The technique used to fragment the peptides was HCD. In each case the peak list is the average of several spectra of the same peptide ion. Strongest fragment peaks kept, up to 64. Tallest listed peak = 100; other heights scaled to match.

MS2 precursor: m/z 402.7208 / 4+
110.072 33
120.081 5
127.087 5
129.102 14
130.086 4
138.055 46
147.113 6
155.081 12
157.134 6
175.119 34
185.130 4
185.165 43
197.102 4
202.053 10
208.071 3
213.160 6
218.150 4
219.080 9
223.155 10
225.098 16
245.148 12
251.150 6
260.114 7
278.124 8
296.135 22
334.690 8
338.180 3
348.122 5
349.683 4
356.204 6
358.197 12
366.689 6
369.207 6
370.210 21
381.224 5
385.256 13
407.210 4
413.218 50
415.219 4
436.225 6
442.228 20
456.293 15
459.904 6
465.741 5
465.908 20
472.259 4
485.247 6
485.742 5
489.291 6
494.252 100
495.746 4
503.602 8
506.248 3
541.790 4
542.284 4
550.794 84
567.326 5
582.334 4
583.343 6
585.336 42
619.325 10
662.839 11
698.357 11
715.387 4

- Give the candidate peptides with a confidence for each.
    VIASHIGTNPETGRR, probability 99%

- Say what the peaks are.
  - 175.12: y1
- 130.09: y3³⁺
- 489.29: y4
- 245.15: y4²⁺
- 715.39: y6
- 358.20: y6²⁺
- 415.22: y7²⁺
- 465.74: y8²⁺
- 494.25: y9²⁺
- 550.79: y10²⁺
- 619.33: y11²⁺
- 413.22: y11³⁺
- 662.84: y12²⁺
- 442.23: y12³⁺
- 698.36: y13²⁺
- 465.91: y13³⁺
- 503.60: y14³⁺
- 213.16: b2
- 472.26: y4-NH3
- 349.68: y6-NH3²⁺
- 485.25: y9-H2O²⁺
- 485.74: y9-NH3²⁺
- 541.79: y10-H2O²⁺
- 542.28: y10-NH3²⁺
- 185.17: a2
- 157.13: int(IA-CO)
- 185.13: int(IA)
- 197.10: int(SH-CO)
- 223.16: int(HI-CO)
- 225.10: int(SH)
- 251.15: int(HI)
- 278.12: int(ASH-H2O)
- 296.14: int(ASH)
- 338.18: int(SHI)
- 110.07: Imm-H

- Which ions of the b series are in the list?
  b2.

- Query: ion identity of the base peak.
  The peak at m/z 494.252 comes from y9²⁺, that is, the last 9 residues (GTNPETGRR), charge 2+.

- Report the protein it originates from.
  Acetate CoA-transferase subunit alpha (atoD, P76458), residues 73 to 87.